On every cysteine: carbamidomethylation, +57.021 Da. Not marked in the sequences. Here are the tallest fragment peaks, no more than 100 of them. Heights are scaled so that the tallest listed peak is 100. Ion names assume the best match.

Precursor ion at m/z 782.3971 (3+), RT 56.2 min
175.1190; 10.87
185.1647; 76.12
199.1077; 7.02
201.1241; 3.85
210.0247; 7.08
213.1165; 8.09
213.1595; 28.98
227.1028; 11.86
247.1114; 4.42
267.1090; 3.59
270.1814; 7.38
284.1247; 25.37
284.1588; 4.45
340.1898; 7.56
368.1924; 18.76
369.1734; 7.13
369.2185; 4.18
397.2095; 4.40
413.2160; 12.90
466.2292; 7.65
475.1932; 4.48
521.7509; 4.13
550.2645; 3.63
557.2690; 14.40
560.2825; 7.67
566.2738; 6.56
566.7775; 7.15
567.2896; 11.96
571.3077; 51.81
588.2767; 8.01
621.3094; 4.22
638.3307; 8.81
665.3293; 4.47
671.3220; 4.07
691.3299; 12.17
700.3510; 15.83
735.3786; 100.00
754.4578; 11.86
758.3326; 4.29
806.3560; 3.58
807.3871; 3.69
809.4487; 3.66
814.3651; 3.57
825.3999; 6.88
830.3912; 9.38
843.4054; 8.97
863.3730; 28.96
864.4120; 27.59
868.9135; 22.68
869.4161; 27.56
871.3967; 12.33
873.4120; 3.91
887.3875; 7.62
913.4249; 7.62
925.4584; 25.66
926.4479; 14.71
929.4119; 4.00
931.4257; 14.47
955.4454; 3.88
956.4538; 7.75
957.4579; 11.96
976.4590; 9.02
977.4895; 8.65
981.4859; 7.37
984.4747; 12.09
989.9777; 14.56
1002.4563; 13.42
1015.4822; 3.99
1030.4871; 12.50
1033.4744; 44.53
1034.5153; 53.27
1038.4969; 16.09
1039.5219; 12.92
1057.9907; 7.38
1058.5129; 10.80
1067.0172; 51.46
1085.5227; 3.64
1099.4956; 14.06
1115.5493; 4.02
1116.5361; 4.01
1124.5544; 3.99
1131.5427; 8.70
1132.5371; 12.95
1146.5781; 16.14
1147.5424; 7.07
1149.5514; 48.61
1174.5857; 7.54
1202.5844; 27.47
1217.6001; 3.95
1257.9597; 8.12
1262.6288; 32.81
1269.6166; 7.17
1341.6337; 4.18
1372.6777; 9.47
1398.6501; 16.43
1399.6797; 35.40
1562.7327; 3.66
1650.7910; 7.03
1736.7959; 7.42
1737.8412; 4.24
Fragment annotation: 175.1190 (y1) | 567.2896 (y4) | 638.3307 (y5) | 735.3786 (y6) | 368.1924 (y6^2+) | 864.4120 (y7) | 977.4895 (y8) | 1034.5153 (y9) | 1149.5514 (y10) | 1262.6288 (y11) | 1399.6797 (y12) | 700.3510 (y12^2+) | 825.3999 (y14^2+) | 1736.7959 (y15) | 868.9135 (y15^2+) | 925.4584 (y16^2+) | 989.9777 (y17^2+) | 1038.4969 (y18^2+) | 1067.0172 (y19^2+) | 213.1595 (b2) | 270.1814 (b3) | 550.2645 (y4-NH3) | 1131.5427 (y10-H2O) | 1132.5371 (y10-NH3) | 566.2738 (y10-H2O^2+) | 1058.5129 (y19-NH3^2+) | 185.1647 (a2) | 199.1077 (internal-PE-CO) | 201.1241 (internal-LS) | 227.1028 (internal-PE) | 284.1247 (internal-GPE) | 397.2095 (internal-LGPE) | 475.1932 (internal-SSYH) | 566.7775 (y10-H2O^2+ 13C) | 869.4161 (y15^2+ 13C)
Peptide: VLGPELSSYHLDGLEPATQYR - very high
Formula: C105H161N27O34
Theoretical neutral mass: 2344.1699 Da
Matched intensity: 55%
Source protein: Collagen alpha-1(VII) chain (COL7A1, Q02388)
Location: 911-931
Protein's organism: Homo sapiens
Observed mass: 2344.169 Da
Order not shown by the fragments: V1-L2, S8-Y9, T18-Y20
Probable co-eluting peptide: ALCDRDVTVTAIGIGDMFHEK (3+), giving 413.2160 (y3) | 560.2825 (y4) | 863.3730 (y7) | 931.4257 (b8) | 976.4590 (y8) | 1033.4744 (y9) | 1202.5844 (b11) | 1217.6001 (y11)

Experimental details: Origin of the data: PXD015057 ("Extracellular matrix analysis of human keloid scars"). The origin of the sample is Homo sapiens. Sample conditions: material: dermis (de-epithelialized skin); extract: 0.5 M sodium chloride (loosely bound ECM fraction). The protease used was trypsin. The peptides were measured on Q Exactive.